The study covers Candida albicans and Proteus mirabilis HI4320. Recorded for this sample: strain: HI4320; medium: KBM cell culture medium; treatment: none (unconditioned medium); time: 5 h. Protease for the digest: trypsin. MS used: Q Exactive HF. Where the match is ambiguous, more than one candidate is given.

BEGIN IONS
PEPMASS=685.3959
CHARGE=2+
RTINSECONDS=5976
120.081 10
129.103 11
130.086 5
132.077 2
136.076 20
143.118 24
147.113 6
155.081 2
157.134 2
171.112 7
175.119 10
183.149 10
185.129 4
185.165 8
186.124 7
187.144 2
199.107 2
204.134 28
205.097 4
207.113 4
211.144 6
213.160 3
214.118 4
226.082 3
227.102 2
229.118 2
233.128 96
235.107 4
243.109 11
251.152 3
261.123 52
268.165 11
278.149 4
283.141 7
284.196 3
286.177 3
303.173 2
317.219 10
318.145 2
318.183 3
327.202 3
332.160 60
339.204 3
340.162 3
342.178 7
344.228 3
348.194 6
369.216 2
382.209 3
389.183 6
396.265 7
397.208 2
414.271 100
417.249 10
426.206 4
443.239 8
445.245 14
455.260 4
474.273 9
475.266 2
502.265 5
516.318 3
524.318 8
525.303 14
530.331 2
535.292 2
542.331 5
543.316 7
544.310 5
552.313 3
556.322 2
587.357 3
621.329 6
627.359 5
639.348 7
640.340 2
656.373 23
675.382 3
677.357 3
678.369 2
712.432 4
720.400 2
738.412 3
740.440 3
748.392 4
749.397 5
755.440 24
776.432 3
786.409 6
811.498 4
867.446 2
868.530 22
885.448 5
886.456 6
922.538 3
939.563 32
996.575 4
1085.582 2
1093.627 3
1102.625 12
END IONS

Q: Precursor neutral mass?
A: It is 1368.777 Da, since (m/z − 1.00728) × 2 gives that value.

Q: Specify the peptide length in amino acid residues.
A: Residues: 13.

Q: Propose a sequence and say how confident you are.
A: GLPYALVNQPLGK
Confidence: 0.99
Competing matches: none

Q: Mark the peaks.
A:
y4	414.271
internal PYA	332.160
y9	939.563
y2	204.134
a2	143.118
y7	755.440
y6	656.373
y8	868.530
imm Y	136.076
y5-17	525.303
internal LPYA	445.245
y10	1102.625
y1-18	129.103
b3	268.165
y3	317.219
a5	474.273
y2-18	186.124
b2	171.112
y6-17	639.348
internal VNQ	342.178
y1	147.113
internal YAL	348.194
internal PYALV	544.310
b5	502.265
y5	542.331
y1-17	130.086
internal LVNQ	455.260
internal LVN	327.202
y7-17	738.412
internal NQP	340.162
internal ALV	284.196
y9-17	922.538
internal QPL	339.204

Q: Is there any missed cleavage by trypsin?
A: The peptide contains none.

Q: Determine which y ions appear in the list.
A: y1, y2, y3, y4, y5, y6, y7, y8, y9 and y10.

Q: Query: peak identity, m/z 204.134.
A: At m/z 204.134: y2, corresponding to the last 2 residues (GK), charge 1+.